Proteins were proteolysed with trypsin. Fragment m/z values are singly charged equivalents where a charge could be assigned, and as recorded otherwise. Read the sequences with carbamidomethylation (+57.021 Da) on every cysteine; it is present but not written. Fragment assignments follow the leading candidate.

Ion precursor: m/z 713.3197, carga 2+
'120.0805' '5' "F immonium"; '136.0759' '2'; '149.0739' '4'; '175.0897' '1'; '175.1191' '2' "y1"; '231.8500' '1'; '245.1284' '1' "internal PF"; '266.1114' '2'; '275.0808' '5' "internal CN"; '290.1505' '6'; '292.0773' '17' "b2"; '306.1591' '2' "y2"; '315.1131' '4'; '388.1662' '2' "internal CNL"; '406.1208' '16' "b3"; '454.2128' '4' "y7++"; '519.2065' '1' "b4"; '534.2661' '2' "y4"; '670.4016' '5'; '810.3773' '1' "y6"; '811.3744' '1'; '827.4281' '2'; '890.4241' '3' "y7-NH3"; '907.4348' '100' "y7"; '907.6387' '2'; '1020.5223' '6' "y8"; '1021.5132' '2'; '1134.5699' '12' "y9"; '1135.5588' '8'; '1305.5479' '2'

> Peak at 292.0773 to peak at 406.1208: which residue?
The gap comes to 114.0435. The residue that fits is asparagine (N), residue mass 114.0429.

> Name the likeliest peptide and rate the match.
MCNLPFEVEMR (prob. 99%)

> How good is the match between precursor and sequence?
The calculated m/z comes out at 713.3198, for an error of -0.2 ppm.

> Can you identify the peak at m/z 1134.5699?
Peak m/z 1134.5699 -> y9: the last 9 residues (NLPFEVEMR), charge 1+.

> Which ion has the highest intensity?
The signal at m/z 907.4348 is annotated y7: the last 7 residues (PFEVEMR), charge 1+.

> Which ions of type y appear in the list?
y1, y2, y4, y6, y7, y8 and y9.